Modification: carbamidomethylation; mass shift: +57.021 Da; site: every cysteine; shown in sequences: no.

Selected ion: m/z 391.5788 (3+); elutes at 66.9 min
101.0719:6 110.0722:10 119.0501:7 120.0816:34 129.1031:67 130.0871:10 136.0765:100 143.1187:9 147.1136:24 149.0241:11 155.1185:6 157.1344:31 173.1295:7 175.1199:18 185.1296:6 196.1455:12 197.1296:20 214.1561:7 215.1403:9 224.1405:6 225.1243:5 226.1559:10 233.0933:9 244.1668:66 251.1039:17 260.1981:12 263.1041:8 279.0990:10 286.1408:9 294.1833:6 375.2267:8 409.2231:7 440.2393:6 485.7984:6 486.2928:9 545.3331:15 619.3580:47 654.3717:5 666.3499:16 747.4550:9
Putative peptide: ALQLKPTFVR (fairly confident, 90%)
Mods: none; Chemical formula: C55H93N15O13; Monoisotopic mass: 1171.7077 Da; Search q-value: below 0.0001; Taxon: Candida albicans
Fragment assignments: 175.1199 y1; 619.3580 y5; 747.4550 y6; 185.1296 b2; 485.7984 y8-H2O(2+); 486.2928 y8-NH3(2+); 157.1344 a2; 101.0719 Q immonium; 120.0816 F immonium

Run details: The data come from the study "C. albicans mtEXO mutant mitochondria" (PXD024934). Origin (species): Candida albicans. Recorded for this sample: material: isolated mitochondria; extract: FASP trypsin digest. The peptides come from proteins digested with trypsin. These are HCD spectra acquired on LTQ Orbitrap Elite.